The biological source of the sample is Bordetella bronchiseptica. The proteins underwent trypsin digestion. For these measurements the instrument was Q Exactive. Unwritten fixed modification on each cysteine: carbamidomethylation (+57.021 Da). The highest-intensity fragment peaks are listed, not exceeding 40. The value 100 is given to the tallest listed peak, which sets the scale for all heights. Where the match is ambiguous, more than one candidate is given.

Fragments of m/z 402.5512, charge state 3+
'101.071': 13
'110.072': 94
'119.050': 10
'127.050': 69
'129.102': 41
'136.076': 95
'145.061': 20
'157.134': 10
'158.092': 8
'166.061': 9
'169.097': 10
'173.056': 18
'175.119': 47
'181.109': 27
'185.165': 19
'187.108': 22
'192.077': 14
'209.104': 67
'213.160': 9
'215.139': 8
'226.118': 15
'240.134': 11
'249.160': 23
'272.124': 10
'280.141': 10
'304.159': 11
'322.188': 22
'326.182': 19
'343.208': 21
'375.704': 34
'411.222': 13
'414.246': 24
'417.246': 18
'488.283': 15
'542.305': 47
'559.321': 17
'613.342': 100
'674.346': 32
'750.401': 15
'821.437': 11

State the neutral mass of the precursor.
The neutral mass is 1204.632 Da, from (m/z − 1.00728) × 3.

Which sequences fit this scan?
GDVLAHAQAPAR - 0.99

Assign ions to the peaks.
m/z 175.119: y1 +R
m/z 343.208: y3 +PA
m/z 414.246: y4 +A
m/z 542.305: y5 +Q
m/z 613.342: y6 +A
m/z 750.401: y7 +H
m/z 375.704: y7++
m/z 821.437: y8 +A
m/z 411.222: y8++
m/z 173.056: b2 +GD
m/z 272.124: b3 +V
m/z 158.092: y1-NH3
m/z 326.182: y3-NH3
m/z 145.061: a2
m/z 169.097: AP internal
m/z 181.109: AH-CO internal
m/z 185.165: VL-CO internal
m/z 209.104: AH internal
m/z 213.160: VL internal
m/z 240.134: APA internal
m/z 280.141: AHA internal
m/z 322.188: LAH internal
m/z 101.071: Q immonium
m/z 110.072: H immonium
Looks chimeric with: YIEKDAALER (3+), giving y3 417.246, y4 488.283, y5 559.321, y6 674.346